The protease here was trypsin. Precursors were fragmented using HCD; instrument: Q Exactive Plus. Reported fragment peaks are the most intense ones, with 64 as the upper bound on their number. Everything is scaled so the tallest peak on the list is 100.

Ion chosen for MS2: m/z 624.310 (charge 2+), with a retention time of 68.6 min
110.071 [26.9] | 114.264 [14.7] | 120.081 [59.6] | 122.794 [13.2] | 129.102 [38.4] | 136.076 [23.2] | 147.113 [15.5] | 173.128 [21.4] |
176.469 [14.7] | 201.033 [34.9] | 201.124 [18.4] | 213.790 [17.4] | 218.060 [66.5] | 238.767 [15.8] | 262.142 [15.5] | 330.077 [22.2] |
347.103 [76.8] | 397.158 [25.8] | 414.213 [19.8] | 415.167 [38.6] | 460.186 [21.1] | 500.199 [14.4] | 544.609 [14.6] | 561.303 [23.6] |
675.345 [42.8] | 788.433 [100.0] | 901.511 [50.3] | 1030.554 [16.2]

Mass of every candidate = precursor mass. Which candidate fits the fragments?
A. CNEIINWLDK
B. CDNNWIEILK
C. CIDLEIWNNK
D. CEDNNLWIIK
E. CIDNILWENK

CNEIINWLDK, option A. Matched fragment ions of the b and y series: 10 for A, 1 for B, 1 for C, 1 for D and 1 for E.

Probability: 0.99
Peaks accounted for: y6 788.433, b3 347.103, b2 218.060, y7 901.511, y5 675.345, y1-H2O 129.102, b2-NH3 201.033, y4 561.303, b3-NH3 330.077, b4 460.186, INW internal 414.213, y8 1030.554, y1 147.113, y2 262.142